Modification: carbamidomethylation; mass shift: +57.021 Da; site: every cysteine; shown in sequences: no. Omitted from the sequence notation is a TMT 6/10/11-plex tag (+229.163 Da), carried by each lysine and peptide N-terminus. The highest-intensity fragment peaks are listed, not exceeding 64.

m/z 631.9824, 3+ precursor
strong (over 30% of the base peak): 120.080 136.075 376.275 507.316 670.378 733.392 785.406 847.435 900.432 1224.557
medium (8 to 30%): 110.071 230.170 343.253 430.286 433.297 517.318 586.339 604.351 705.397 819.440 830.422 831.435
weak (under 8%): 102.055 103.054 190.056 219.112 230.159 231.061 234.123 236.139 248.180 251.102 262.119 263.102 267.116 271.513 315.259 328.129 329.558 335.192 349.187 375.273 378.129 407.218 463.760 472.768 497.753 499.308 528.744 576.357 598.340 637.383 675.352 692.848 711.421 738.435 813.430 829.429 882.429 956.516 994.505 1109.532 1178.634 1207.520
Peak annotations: [(376.275, "y1 +K"), (507.316, "y2 +M"), (670.378, "y3 +Y"), (785.406, "y4 +D"), (900.432, "y5 +D"), (343.253, "b1 +L"), (430.286, "b2 +S"), (517.318, "b3 +S"), (604.351, "b4 +S"), (733.392, "b5 +E"), (847.435, "b6 +N"), (994.505, "b7 +F"), (1109.532, "b8 +D"), (1224.557, "b9 +D"), (882.429, "y5-H2O"), (499.308, "b3-H2O"), (586.339, "b4-H2O"), (829.429, "b6-H2O"), (1207.520, "b9-NH3"), (315.259, "a1"), (576.357, "a4"), (705.397, "a5"), (819.440, "a6"), (231.061, "DD internal"), (234.123, "NF-CO internal"), (262.119, "NF internal"), (263.102, "FD internal"), (378.129, "FDD internal"), (102.055, "imm. E"), (120.080, "imm. F"), (136.075, "imm. Y"), (230.170, "whole tag")]
First choice: LSSSENFDDYMK
Match confidence: high
PTMs: only the fixed ones; Elemental formula: C77[13C]8H130N16[15N]2O28S; Calculated mass: 1892.9232 Da; Share of listed intensity explained: 83%; Organism: Felis catus; Measured neutral mass: 1892.925 Da

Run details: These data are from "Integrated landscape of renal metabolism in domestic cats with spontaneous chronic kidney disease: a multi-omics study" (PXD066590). Derived from Felis catus. Conditions of this sample: material: kidney medulla. Proteins were subjected to digestion with trypsin. MS instrument: Orbitrap Fusion Lumos.